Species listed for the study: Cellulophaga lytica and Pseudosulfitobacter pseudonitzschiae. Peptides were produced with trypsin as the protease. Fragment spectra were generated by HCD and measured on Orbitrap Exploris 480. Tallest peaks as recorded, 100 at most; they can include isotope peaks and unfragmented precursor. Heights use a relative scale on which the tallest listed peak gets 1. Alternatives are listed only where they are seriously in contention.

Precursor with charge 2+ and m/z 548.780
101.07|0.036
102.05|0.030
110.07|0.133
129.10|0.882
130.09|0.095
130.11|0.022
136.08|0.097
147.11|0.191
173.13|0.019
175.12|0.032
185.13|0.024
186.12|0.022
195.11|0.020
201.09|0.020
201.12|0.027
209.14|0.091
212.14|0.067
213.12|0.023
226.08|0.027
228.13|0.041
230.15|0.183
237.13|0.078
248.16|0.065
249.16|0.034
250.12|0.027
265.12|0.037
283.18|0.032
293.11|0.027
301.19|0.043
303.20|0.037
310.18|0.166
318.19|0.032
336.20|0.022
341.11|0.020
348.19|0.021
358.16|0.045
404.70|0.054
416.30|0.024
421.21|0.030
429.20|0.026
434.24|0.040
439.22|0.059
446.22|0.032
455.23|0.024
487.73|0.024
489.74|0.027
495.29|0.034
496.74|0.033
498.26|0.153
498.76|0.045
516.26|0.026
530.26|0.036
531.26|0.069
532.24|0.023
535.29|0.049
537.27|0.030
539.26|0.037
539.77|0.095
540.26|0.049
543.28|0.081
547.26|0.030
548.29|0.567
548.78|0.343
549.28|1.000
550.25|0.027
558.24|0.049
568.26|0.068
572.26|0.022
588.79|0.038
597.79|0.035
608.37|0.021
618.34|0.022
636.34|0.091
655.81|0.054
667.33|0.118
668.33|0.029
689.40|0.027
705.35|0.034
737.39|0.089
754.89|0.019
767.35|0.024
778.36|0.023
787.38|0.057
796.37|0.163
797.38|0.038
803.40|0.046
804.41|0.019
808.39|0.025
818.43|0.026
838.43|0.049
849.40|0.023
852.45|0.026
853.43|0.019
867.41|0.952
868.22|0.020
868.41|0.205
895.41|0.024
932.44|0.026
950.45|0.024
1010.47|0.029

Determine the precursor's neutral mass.
1095.545 Da, where the mass equals 2 times (m/z − 1.00728).

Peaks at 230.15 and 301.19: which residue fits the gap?
The gap equals 71.04 and corresponds to alanine (A), which has a residue mass of 71.04.

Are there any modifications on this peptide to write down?
No modifications to list.

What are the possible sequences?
{"TKAEVEEYK": 0.99}

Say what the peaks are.
- immonium E, 102.05
- y1-H2O, 129.10
- y1-NH3, 130.09
- y1-H2O 13C, 130.11
- immonium Y, 136.08
- y1, 147.11
- internal AE, 201.09
- b2-H2O, 212.14
- b2-NH3, 213.12
- b2, 230.15
- internal EY-CO, 265.12
- b3-H2O, 283.18
- internal EY, 293.11
- b3, 301.19
- y2, 310.18
- internal EVE, 358.16
- y3-H2O, 421.21
- internal AEVE, 429.20
- y3, 439.22
- y8-NH3++, 489.74
- y8++, 498.26
- y8++ 13C, 498.76
- precursor-H2O++, 539.77
- precursor-NH3++, 540.26
- precursor++, 548.78
- y4-H2O, 550.25
- y4, 568.26
- y5, 667.33
- y5 13C, 668.33
- y6-H2O, 778.36
- b7, 787.38
- y6, 796.37
- y6 13C, 797.38
- y7-H2O, 849.40
- y7, 867.41
- y7 13C, 868.41
- b8-H2O, 932.44
- b8, 950.45
Probable second peptide in the scan: HVVKGDGDTTTTMGVK, 3+, precursor 549.28. Ions: b2 237.13, y3 303.20, b3 336.20, y4 434.24, y6 636.34, y7 737.39, b8 808.39, y8 838.43